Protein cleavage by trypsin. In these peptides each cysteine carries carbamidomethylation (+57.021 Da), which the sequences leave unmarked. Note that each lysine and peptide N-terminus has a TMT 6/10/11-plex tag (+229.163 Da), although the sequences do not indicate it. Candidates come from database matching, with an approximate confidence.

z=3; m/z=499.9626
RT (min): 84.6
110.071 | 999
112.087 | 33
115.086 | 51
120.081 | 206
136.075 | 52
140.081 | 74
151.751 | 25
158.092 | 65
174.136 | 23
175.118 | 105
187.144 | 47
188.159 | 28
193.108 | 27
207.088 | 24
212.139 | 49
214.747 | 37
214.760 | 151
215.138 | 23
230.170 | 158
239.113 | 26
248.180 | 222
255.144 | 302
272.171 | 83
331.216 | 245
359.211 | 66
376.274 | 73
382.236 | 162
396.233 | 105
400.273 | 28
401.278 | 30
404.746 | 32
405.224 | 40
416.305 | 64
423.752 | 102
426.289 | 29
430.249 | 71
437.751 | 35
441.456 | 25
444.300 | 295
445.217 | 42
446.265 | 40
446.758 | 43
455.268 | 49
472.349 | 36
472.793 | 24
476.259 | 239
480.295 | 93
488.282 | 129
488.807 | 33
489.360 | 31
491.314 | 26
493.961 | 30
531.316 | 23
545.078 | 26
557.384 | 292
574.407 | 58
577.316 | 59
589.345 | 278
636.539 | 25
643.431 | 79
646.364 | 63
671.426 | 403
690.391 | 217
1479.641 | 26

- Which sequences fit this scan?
  #1 TILNHTLGFPR 99%

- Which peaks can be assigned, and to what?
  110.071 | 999 [H immonium]
112.087 | 33 [R-NH3 immonium]
115.086 | 51 [n/a]
120.081 | 206 [F immonium]
136.075 | 52 [n/a]
140.081 | 74 [n/a]
151.751 | 25 [n/a]
158.092 | 65 [y1-NH3]
174.136 | 23 [n/a]
175.118 | 105 [y1]
187.144 | 47 [internal TL-CO]
188.159 | 28 [n/a]
193.108 | 27 [n/a]
207.088 | 24 [n/a]
212.139 | 49 [n/a]
214.747 | 37 [n/a]
214.760 | 151 [n/a]
215.138 | 23 [internal TL]
230.170 | 158 [cleaved tag]
239.113 | 26 [internal HT]
248.180 | 222 [n/a]
255.144 | 302 [y2-NH3]
272.171 | 83 [y2]
331.216 | 245 [b1]
359.211 | 66 [n/a]
376.274 | 73 [n/a]
382.236 | 162 [n/a]
396.233 | 105 [b5-NH3++]
400.273 | 28 [n/a]
401.278 | 30 [n/a]
404.746 | 32 [b5++]
405.224 | 40 [y7-H2O++]
416.305 | 64 [a2]
423.752 | 102 [n/a]
426.289 | 29 [b2-H2O]
430.249 | 71 [n/a]
437.751 | 35 [n/a]
441.456 | 25 [n/a]
444.300 | 295 [b2]
445.217 | 42 [n/a]
446.265 | 40 [b6-H2O++]
446.758 | 43 [b6-NH3++]
455.268 | 49 [b6++]
472.349 | 36 [n/a]
472.793 | 24 [n/a]
476.259 | 239 [y4]
480.295 | 93 [n/a]
488.282 | 129 [n/a]
488.807 | 33 [n/a]
489.360 | 31 [n/a]
491.314 | 26 [n/a]
493.961 | 30 [precursor-H2O+++]
531.316 | 23 [b8-H2O++]
545.078 | 26 [n/a]
557.384 | 292 [b3]
574.407 | 58 [n/a]
577.316 | 59 [n/a]
589.345 | 278 [y5]
636.539 | 25 [n/a]
643.431 | 79 [a4]
646.364 | 63 [n/a]
671.426 | 403 [b4]
690.391 | 217 [y6]
1479.641 | 26 [n/a]